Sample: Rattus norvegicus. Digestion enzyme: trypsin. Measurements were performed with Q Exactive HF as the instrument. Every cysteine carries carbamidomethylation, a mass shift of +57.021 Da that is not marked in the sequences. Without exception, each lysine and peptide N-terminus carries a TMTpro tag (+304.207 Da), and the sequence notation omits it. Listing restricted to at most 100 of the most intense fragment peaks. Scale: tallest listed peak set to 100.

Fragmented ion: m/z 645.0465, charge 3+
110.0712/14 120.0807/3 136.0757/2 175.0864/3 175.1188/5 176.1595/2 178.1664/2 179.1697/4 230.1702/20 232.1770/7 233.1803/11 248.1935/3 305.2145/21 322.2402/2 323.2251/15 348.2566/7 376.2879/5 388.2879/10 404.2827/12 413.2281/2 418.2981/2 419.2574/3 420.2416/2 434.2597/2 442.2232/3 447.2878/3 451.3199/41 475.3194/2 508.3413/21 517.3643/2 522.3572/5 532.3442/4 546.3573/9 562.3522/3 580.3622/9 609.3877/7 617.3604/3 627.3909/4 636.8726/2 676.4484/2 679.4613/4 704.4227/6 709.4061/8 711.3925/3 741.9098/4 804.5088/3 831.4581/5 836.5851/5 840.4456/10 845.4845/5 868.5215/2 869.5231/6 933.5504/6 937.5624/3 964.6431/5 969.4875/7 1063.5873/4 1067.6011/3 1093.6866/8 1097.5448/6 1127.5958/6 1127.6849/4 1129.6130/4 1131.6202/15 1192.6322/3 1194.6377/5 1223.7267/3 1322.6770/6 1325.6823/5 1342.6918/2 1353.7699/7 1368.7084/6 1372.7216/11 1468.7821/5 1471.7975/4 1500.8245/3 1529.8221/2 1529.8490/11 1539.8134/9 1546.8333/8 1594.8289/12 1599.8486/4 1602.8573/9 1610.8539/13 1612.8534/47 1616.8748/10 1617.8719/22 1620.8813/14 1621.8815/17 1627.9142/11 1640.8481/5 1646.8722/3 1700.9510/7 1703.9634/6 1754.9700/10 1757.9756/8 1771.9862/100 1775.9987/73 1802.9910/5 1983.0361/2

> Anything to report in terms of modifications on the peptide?
No reportable modification.

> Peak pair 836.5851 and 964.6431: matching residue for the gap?
For a gap of 128.0580, the match is glutamine (Q), with residue mass 128.0586.

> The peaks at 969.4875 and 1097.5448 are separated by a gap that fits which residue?
Between the peaks lies a gap of 128.0573, matching glutamine (Q), for which the residue mass is 128.0586.

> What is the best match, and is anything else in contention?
{"VKQEMEEK": "98%"}

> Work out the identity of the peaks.
305.2145 cleaved tag | 376.2879 a1 | 404.2827 b1 | 451.3199 y1 | 562.3522 y2-18 | 580.3622 y2 | 709.4061 y3 | 741.9098 b7^2 | 836.5851 b2 | 840.4456 y4 | 964.6431 b3 | 969.4875 y5 | 1093.6866 b4 | 1097.5448 y6 | 1353.7699 b6 | 1529.8490 y7

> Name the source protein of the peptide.
Intraflagellar transport protein 57 homolog (Ift57, D4A1V1), residues 356 to 363.

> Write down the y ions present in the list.
y1, y2, y3, y4, y5, y6 and y7.

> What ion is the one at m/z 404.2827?
Assignment for m/z 404.2827: b1, i.e. the first residue (V), charge 1+.

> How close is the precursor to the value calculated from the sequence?
The computed m/z is 645.0463; the error is therefore +0.3 ppm.